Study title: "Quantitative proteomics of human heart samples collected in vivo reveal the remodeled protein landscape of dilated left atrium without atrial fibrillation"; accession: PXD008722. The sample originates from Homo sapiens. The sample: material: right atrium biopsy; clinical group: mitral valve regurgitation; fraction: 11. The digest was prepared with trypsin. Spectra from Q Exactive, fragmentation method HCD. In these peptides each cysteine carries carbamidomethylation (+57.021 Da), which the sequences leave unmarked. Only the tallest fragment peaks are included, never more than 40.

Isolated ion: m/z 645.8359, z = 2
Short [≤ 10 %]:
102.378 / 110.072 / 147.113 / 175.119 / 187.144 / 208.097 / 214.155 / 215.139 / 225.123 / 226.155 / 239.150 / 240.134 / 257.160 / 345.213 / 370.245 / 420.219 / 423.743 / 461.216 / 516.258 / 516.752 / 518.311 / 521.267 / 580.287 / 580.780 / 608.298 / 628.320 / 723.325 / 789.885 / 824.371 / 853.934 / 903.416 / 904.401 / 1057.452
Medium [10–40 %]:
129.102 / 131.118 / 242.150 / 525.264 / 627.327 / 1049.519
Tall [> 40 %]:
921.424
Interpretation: LQKPTDSTASSR
Assignment confidence: firm, 99%
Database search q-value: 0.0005 | Organism: Homo sapiens | Precursor neutral mass: 1289.657 Da | Residues whose order the peaks leave open: L1-Q2, A9-S11
Ion assignments: 921.424 (y9); 525.264 (y10²⁺); 242.150 (b2); 1049.519 (y10); 608.298 (y6); 225.123 (b2-NH3); 824.371 (y8); 175.119 (y1); 461.216 (y9²⁺); 903.416 (y9-H2O); 516.752 (y10-NH3²⁺); 723.325 (y7); 516.258 (y10-H2O²⁺); 580.780 (y11-NH3²⁺); 257.160 (QK internal); 580.287 (y11-H2O²⁺); 904.401 (y9-NH3); 214.155 (a2); 226.155 (KP internal); 370.245 (b3); 420.219 (y4); 521.267 (y5)